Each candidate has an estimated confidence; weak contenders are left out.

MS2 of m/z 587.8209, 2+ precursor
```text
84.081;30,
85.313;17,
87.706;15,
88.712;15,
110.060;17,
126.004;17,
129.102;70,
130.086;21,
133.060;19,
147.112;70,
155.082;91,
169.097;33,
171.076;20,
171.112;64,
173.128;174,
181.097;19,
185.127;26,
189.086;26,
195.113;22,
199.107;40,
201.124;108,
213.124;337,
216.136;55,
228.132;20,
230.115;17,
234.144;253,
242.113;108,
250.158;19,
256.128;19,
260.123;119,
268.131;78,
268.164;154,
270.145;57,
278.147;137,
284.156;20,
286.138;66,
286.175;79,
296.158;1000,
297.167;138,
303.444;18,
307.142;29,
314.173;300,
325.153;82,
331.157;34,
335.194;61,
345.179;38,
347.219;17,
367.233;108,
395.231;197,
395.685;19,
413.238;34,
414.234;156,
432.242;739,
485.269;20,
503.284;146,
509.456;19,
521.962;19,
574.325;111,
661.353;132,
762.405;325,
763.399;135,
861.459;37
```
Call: [Formyl]-LATVTSAAPTSK
Assignment confidence: good
Next best: n/a
PTMs: formylation on the N-terminus | Intensity explained: 81% | Cleavages seen: 10 of 11 | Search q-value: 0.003 | Measured neutral mass: 1173.627 Da | Order not shown by the fragments: L1-A2
Fragment ions:
```text
84.081;30 Imm-K-NH3,
85.313;17 ?,
87.706;15 ?,
88.712;15 ?,
110.060;17 ?,
126.004;17 ?,
129.102;70 y1-H2O,
130.086;21 y1-NH3,
133.060;19 ?,
147.112;70 y1,
155.082;91 ?,
169.097;33 int AP,
171.076;20 int TS-H2O,
171.112;64 int PT-CO,
173.128;174 int TV-CO,
181.097;19 int PT-H2O,
185.127;26 a2,
189.086;26 int TS,
195.113;22 b2-H2O,
199.107;40 int PT,
201.124;108 int TV,
213.124;337 b2,
216.136;55 y2-H2O,
228.132;20 ?,
230.115;17 int SAA,
234.144;253 y2,
242.113;108 int TSA-H2O,
250.158;19 ?,
256.128;19 ?,
260.123;119 int TSA,
268.131;78 int PTS-H2O,
268.164;154 ?,
270.145;57 int APT,
278.147;137 ?,
284.156;20 ?,
286.138;66 int PTS,
286.175;79 a3,
296.158;1000 b3-H2O,
297.167;138 ?,
303.444;18 ?,
307.142;29 ?,
314.173;300 b3,
325.153;82 ?,
331.157;34 ?,
335.194;61 y3,
345.179;38 ?,
347.219;17 ?,
367.233;108 ?,
395.231;197 b4-H2O,
395.685;19 ?,
413.238;34 b4,
414.234;156 y4-H2O,
432.242;739 y4,
485.269;20 y5-H2O,
503.284;146 y5,
509.456;19 ?,
521.962;19 ?,
574.325;111 y6,
661.353;132 y7,
762.405;325 y8,
763.399;135 ?,
861.459;37 y9
```

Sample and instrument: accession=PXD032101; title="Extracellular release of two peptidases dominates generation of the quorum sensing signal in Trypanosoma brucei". The sample is from Trypanosoma brucei. Conditions of this sample: material: culture supernatant (released proteins); medium: Creek's Minimal Medium without serum; time: stumpy form; extract: acetone-precipitated protein, in-gel trypsin digest. Digested with trypsin. The experiment used Q Exactive as its mass spectrometer.